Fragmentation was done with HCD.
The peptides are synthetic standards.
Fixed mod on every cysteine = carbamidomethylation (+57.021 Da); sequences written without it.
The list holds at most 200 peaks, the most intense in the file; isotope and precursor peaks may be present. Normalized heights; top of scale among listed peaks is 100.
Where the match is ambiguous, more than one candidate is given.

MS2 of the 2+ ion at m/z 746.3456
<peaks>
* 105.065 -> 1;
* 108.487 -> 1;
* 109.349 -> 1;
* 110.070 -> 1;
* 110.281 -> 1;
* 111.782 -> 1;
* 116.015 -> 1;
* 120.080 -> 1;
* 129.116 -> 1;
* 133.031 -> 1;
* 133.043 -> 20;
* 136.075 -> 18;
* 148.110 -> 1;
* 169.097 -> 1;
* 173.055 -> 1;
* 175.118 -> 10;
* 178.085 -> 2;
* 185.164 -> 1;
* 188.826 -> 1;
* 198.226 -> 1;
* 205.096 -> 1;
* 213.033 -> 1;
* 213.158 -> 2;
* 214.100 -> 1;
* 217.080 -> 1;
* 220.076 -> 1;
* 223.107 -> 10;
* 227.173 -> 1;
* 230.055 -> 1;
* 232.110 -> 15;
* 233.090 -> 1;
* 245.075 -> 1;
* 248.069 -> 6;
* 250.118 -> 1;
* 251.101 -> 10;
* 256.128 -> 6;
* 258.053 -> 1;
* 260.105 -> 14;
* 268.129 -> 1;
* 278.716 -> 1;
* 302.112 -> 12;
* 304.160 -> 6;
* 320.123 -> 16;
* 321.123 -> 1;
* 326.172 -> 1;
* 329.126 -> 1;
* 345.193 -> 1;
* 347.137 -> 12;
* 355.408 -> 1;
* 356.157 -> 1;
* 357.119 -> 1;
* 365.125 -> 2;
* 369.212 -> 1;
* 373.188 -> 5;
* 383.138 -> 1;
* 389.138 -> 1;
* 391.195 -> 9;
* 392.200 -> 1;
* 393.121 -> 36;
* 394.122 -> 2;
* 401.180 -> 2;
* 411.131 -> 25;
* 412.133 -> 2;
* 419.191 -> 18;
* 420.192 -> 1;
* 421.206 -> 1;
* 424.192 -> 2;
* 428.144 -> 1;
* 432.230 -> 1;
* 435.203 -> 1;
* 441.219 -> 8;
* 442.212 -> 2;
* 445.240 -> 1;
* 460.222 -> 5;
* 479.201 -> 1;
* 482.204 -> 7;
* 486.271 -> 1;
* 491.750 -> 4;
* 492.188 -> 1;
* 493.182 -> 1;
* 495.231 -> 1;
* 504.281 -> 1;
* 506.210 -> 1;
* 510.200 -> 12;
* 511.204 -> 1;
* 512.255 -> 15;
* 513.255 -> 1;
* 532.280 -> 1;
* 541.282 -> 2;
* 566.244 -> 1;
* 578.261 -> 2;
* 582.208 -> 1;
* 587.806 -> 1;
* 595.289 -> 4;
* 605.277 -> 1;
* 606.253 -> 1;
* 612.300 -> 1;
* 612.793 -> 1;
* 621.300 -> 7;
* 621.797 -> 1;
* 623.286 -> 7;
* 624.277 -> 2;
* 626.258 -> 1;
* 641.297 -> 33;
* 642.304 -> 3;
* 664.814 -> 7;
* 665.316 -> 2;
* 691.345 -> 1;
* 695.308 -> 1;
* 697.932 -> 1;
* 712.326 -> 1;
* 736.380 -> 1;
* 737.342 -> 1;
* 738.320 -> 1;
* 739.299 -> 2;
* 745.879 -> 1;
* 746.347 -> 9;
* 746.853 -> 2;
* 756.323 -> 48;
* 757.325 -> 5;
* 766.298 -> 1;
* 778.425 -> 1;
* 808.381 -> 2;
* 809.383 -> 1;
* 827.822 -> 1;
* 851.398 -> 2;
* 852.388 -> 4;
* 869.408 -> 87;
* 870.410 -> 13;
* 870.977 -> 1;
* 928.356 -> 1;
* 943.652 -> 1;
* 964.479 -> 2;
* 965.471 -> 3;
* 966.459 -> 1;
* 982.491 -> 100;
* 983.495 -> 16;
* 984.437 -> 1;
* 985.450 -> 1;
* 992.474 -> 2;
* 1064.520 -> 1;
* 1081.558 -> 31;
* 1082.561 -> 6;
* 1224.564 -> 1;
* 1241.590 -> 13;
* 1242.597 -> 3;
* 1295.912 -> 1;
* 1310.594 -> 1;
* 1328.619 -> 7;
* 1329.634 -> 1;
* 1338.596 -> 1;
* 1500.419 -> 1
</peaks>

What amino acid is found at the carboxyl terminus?
Arginine [R].

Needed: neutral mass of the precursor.
1490.677 Da [(m/z − 1.00728) × 2].

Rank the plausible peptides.
#1 YSCVILDEAHER (high)

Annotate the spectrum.
y1 175.118
y2 304.160
y3 441.219
y4 512.255
y5 641.297
y6 756.323
y7 869.408
y7(2+) 435.203
y8 982.491
y8(2+) 491.750
y9 1081.558
y9(2+) 541.282
y10 1241.590
y10(2+) 621.300
y11 1328.619
y11(2+) 664.814
b2 251.101
b3 411.131
b4 510.200
b5 623.286
b7 851.398
y3-17 424.192
y4-17 495.231
y5-17 624.277
y6-18 738.320
y6-17 739.299
y7-17 852.388
y8-18 964.479
y8-17 965.471
y9-18(2+) 532.280
y10-17 1224.564
b2-18 233.090
b3-18 393.121
b4-18 492.188
b5-18 605.277
a2 223.107
a3 383.138
a4 482.204
a5 595.289
precursor-18(2+) 737.342
precursor(2+) 746.347
internal-VI-28 185.164
internal-VI 213.158
internal-DE-28 217.080
internal-SC-28 220.076
internal-IL 227.173
internal-CV-28 232.110
internal-DE 245.075
internal-SC 248.069
internal-CV 260.105
internal-SCV-18 329.126
internal-SCV 347.137
internal-CVI 373.188
internal-SCVI 460.222
internal-CVIL 486.271
Imm-H 110.070
Imm-C(cam) 133.043
Imm-Y 136.075
b3-18+i 394.122
b3+i 412.133
b4+i 511.204
y4+i 513.255
y10(2+)+i 621.797
y5+i 642.304
y11(2+)+i 665.316
precursor(2+)+i 746.853
y6+i 757.325
y7+i 870.410
y8+i 983.495
y9+i 1082.561
y10+i 1242.597
y11+i 1329.634